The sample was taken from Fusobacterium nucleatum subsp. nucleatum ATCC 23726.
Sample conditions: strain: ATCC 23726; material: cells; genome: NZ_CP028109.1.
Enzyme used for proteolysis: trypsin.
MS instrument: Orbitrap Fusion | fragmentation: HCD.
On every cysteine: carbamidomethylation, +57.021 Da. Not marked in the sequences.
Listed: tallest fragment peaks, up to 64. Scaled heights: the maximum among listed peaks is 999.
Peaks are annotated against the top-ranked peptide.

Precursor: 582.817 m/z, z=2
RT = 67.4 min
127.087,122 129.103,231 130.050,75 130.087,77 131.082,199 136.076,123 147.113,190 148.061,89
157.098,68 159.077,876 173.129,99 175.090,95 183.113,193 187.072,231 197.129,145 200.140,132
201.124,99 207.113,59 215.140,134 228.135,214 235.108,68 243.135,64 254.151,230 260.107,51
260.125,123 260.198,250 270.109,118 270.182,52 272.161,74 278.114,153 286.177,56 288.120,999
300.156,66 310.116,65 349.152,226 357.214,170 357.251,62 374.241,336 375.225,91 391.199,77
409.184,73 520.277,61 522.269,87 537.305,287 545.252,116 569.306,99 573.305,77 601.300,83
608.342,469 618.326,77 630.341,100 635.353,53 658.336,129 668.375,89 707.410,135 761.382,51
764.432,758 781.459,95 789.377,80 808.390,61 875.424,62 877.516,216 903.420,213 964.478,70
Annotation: {"y(1)-H2O": 129.103, "y(1)-NH3": 130.087, "a(2)": 131.082, "Y immonium": 136.076, "y(1)": 147.113, "internal GV": 157.098, "b(2)": 159.077, "internal GE": 187.072, "internal NL-CO": 200.140, "internal AY-CO": 207.113, "internal EI-CO": 215.140, "internal NL": 228.135, "internal AY": 235.108, "internal EI": 243.135, "a(3)": 260.125, "y(2)": 260.198, "b(3)-H2O": 270.109, "internal IGV": 270.182, "internal YN": 278.114, "b(3)": 288.120, "internal GEI": 300.156, "internal AYN": 349.152, "y(3)-NH3": 357.214, "y(3)": 374.241, "internal YNL": 391.199, "y(4)-NH3": 520.277, "y(4)": 537.305, "y(5)": 608.342, "y(6)": 707.410, "y(7)": 764.432, "y(8)": 877.516}
Top candidate: TGEIGVAYNLK
Probability: 0.99
Bond coverage: 9 of 10 | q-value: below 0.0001 | Protein's organism: Fusobacterium nucleatum | Observed mass: 1163.619 Da